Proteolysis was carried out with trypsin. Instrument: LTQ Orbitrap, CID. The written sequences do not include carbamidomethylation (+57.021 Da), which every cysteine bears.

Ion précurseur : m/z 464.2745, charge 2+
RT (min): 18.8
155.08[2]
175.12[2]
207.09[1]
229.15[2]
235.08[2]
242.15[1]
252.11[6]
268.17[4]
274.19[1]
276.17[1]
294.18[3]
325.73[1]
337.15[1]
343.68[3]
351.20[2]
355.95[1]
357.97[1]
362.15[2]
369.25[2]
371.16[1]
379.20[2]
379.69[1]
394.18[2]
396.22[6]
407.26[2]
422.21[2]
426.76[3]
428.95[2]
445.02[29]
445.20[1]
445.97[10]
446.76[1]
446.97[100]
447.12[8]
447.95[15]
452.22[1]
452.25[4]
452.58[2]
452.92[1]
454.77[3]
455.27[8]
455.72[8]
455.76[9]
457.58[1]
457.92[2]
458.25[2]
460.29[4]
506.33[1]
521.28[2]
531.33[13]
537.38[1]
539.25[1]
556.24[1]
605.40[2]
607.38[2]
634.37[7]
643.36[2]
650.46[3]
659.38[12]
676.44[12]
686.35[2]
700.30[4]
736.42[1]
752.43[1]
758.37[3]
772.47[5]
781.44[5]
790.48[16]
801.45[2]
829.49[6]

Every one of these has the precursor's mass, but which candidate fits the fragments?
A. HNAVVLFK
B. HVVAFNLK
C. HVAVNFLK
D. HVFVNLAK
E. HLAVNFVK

HNAVVLFK, candidate A. How many b and y ions does each candidate match? 11 for A, 2 for B, 4 for C, 2 for D and 2 for E.

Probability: 99%
Fragment ions:
790.48 → y7
676.44 → y6
455.76 → precursor-NH3²⁺
455.27 → precursor-H2O²⁺
634.37 → b6
252.11 → b2
781.44 → b7
294.18 → y2
521.28 → b5
235.08 → b2-NH3
605.40 → y5
407.26 → y3
422.21 → b4
506.33 → y4
276.17 → y2-H2O